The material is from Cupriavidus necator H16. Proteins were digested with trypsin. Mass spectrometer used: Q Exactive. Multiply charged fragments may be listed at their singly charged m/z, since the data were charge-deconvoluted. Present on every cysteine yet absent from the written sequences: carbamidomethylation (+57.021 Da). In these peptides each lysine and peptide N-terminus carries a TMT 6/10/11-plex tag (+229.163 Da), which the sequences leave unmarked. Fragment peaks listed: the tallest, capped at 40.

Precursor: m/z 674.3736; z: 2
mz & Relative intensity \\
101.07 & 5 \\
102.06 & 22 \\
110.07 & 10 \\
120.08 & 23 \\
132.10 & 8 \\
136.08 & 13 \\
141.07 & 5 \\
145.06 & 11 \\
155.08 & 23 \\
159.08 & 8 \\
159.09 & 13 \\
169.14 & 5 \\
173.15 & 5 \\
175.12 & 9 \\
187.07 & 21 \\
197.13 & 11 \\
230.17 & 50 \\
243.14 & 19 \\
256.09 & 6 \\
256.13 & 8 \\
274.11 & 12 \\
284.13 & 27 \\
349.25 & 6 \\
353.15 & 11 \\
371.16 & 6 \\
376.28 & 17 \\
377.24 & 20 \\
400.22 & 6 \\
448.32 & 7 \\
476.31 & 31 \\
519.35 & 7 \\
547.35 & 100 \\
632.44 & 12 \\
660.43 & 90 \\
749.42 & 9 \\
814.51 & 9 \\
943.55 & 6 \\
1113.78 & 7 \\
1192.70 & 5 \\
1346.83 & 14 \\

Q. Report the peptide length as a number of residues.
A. It contains 11 residues.

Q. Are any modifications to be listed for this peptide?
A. No, none to report.

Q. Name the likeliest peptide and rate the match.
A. FVALPGESGEL
Est. probability: 99%

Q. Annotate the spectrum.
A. 102.06 imm(E), 120.08 imm(F), 132.10 y1, 145.06 int(SG), 155.08 int(PG), 159.08 int(GE-CO), 187.07 int(GE), 230.17 tag ion, 243.14 y2-H2O, 256.09 int(GES-H2O), 274.11 int(GES), 284.13 int(PGE), 349.25 a1, 371.16 int(PGES), 377.24 b1, 448.32 a2, 476.31 b2, 519.35 a3, 547.35 b3, 632.44 a4, 660.43 b4, 814.51 b6, 943.55 b7

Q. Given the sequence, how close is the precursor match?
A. Compared with the calculated m/z (674.3715), the error amounts to +3.1 ppm.